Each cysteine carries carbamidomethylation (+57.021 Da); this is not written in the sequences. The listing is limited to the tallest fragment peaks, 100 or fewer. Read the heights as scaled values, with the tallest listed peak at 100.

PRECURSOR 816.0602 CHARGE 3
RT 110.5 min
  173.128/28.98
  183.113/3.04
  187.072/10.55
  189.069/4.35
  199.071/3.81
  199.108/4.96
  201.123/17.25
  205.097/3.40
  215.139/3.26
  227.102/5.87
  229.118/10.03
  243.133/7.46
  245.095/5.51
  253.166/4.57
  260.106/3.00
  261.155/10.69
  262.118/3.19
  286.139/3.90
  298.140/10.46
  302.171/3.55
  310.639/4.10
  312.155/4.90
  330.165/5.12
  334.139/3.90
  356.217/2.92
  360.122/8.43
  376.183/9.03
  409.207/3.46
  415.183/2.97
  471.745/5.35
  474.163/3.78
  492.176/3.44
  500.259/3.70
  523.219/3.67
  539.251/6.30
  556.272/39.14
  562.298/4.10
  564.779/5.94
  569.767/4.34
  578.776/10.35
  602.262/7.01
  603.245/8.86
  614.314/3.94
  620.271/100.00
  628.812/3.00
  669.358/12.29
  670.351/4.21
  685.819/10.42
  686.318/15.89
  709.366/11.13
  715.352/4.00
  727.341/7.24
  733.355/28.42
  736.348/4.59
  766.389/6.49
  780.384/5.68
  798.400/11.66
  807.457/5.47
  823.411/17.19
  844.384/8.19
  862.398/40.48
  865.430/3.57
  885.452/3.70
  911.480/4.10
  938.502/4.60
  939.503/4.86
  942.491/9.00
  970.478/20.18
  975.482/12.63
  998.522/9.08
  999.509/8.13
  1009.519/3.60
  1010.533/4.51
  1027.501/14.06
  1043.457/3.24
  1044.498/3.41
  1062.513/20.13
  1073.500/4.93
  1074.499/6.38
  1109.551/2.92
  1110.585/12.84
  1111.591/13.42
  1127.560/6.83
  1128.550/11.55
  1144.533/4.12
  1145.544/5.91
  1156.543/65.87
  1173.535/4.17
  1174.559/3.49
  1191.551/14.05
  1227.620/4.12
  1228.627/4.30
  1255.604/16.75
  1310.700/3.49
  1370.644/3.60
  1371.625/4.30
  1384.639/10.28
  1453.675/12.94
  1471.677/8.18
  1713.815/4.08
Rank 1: IREYFGGFGEVESIELPM(+15.99)DNK
Match probability: 99%
Monoisotopic mass: 2445.1522 Da | Precursor error: +2.7 ppm | Cleavages seen: 16 of 20 | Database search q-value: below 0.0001 | Organism: Mus musculus | Precursor neutral mass: 2445.159 Da | Order not shown by the fragments: I1-Y4, N20-K21
Labelled peaks:
* 173.13 = SI-CO internal
* 183.11 = SI-H2O internal
* 187.07 = GE internal
* 201.12 = SI internal
* 205.10 = FG internal
* 215.14 = IE-CO internal
* 229.12 = EV internal
* 243.13 = IE internal
* 245.10 = PM(+15.99) internal
* 253.17 = b2-NH3
* 261.16 = y2
* 262.12 = FGG internal
* 286.14 = GEV internal
* 310.64 = y5 2+
* 312.16 = ESI-H2O internal
* 330.17 = ESI internal
* 334.14 = FGE internal
* 356.22 = IEL internal
* 360.12 = PM(+15.99)D internal
* 376.18 = y3
* 415.18 = GEVE internal
* 474.16 = PM(+15.99)DN internal
* 523.22 = y4
* 556.27 = y5-CH4SO
* 562.30 = b4
* 569.77 = b10-H2O 2+
* 578.78 = b10 2+
* 602.26 = y5-H2O
* 603.25 = y5-NH3
* 620.27 = y5
* 669.36 = y6-CH4SO
* 709.37 = b5
* 727.34 = b13-H2O 2+
* 733.36 = y6
* 736.35 = b13 2+
* 766.39 = b6
* 798.40 = y7-CH4SO
* 823.41 = b7
* 844.38 = y7-H2O
* 862.40 = y7
* 911.48 = y8-CH4SO
* 970.48 = b8
* 975.48 = y8
* 998.52 = y9-CH4SO
* 999.51 = a9
* 1027.50 = b9
* 1044.50 = y9-H2O
* 1062.51 = y9
* 1127.56 = y10-CH4SO
* 1128.55 = a10
* 1156.54 = b10
* 1173.54 = y10-H2O
* 1191.55 = y10
* 1227.62 = a11
* 1228.63 = a11 isotope
* 1255.60 = b11
* 1453.68 = b13-H2O
* 1471.68 = b13
* 1713.82 = b15
Likely co-fragmented peptide: MGAPEAGMAEYLFDK, 2+, precursor 815.37. Ions: b2 189.07, b3 260.11, y3 409.21, y9 1073.50, y10 1144.53

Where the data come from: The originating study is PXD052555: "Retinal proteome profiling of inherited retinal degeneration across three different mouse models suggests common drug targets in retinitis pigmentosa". Origin (species): Mus musculus. Recorded for this sample: material: retina; genotype: wild type; health: healthy; time: postnatal day 38; setting: dark rearing to postnatal day 28, then cyclic light rearing for 9 days; sex: female. Digestion enzyme: trypsin. MS2 spectra: HCD, acquired on Q Exactive.